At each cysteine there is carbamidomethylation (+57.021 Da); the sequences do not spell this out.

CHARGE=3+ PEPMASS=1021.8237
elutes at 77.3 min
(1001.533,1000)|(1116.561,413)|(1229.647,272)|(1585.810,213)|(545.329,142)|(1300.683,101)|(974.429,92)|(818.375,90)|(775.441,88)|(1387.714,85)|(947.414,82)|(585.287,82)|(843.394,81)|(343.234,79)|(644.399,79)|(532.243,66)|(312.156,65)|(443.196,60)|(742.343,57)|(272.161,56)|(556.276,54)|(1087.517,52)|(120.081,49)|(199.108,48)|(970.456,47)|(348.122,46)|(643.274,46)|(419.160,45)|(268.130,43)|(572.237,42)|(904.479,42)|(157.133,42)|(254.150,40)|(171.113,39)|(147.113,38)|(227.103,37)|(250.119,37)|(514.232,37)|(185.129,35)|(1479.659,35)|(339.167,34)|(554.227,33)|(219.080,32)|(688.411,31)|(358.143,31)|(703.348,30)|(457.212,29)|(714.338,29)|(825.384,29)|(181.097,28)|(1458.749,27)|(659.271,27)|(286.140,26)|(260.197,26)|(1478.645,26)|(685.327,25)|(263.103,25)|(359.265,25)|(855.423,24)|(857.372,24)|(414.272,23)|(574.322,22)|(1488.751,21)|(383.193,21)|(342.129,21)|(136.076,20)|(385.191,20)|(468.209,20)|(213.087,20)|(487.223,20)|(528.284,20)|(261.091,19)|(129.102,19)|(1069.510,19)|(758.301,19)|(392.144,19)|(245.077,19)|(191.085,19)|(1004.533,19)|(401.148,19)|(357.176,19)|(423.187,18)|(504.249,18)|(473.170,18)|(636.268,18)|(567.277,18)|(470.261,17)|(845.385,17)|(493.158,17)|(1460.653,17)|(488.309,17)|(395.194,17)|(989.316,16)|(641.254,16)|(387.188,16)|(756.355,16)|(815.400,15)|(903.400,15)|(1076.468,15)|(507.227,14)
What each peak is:
120.081,immonium F
129.102,y1-H2O
147.113,y1
157.133,a2
171.113,int(PT-CO)
181.097,int(PT-H2O)
185.129,b2
191.085,int(SM-CO)
199.108,int(PT)
213.087,int(PD)
219.080,int(SM)
227.103,int(EP)
245.077,int(DE)
254.150,b3-H2O
260.197,y2
261.091,int(ME)
263.103,int(FD)
268.130,int(PTS-H2O)
272.161,b3
286.140,int(PTS)
312.156,int(PDV)
342.129,int(EPD)
348.122,int(SME)
357.176,int(PTSA)
358.143,int(MEP)
359.265,y3
385.191,b4-H2O
387.188,int(SALD)
392.144,int(FDE)
443.196,int(PDVM)
457.212,int(PEMV)
470.261,int(PTSAL)
473.170,int(MEPD)
488.309,y4
504.249,a5
507.227,int(MLFD)
514.232,b5-H2O
532.243,b5
545.329,y5
585.287,int(PTSALD)
643.274,int(PEMVGE)
644.399,y6
703.348,int(PDVMLF)
775.441,y7
815.400,a8
825.384,b8-H2O
843.394,b8
904.479,y8
974.429,b9
1001.533,y9
1069.510,b10-H2O
1087.517,b10
1116.561,y10
1229.647,y11
1300.683,y12
1387.714,y13
1460.653,b13-H2O
1478.645,b13
1479.659,b13 isotope
1488.751,y14
1585.810,y15
Top candidate: ALSMEPDVMLFDEPTSALDPEMVGEVLK, 99%
Mods: none | Monoisotopic mass: 3062.4538 Da | Backbone bonds with an ion: 21 of 27 | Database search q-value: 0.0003 | Observed mass: 3062.449 Da

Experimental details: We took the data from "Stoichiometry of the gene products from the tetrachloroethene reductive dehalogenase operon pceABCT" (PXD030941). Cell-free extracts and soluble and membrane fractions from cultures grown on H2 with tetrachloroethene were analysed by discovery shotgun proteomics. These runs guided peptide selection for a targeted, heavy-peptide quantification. Protein cleavage by trypsin. Acquisition instrument: Orbitrap Exploris 480.